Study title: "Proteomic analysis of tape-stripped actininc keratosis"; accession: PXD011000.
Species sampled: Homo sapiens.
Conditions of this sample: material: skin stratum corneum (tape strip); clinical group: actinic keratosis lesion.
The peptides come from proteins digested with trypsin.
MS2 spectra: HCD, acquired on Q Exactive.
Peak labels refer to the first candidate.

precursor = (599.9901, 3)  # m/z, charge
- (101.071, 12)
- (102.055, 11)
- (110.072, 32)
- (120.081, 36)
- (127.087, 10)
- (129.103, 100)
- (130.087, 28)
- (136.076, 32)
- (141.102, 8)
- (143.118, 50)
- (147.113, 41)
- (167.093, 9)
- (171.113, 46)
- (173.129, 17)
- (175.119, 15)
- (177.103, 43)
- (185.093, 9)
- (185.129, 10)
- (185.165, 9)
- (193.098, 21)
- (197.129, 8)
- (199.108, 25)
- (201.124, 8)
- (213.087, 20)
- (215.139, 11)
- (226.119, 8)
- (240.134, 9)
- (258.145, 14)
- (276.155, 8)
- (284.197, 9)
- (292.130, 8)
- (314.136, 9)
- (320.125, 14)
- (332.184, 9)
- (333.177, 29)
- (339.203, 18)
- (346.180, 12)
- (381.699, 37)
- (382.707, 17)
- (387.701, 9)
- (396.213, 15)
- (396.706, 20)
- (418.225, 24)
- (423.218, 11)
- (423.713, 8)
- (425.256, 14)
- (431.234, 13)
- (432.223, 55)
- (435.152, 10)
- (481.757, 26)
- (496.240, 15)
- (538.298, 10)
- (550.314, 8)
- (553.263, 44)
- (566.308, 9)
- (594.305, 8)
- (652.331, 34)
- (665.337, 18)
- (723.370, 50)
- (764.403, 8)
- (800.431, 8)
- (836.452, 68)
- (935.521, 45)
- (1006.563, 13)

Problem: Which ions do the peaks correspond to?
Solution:
147.113  y1
276.155  y2
333.177  y3
167.093  y3++
496.240  y4
553.263  y5
652.331  y6
723.370  y7
836.452  y8
935.521  y9
1006.563  y10
800.431  y15++
566.308  y16+++
199.108  b2
314.136  b3
396.706  b7++
432.223  b8++
481.757  b9++
538.298  b10++
129.103  y1-H2O
130.087  y1-NH3
258.145  y2-H2O
387.701  b7-H2O++
423.218  b8-H2O++
423.713  b8-NH3++
171.113  a2
185.093  internal PD-CO
185.129  internal LA
213.087  internal PD
284.197  internal AVL
102.055  Imm-E
110.072  Imm-H
136.076  Imm-Y

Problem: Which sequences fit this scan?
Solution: TPDKVNHAVLAVGYGEK
Reliability: 99%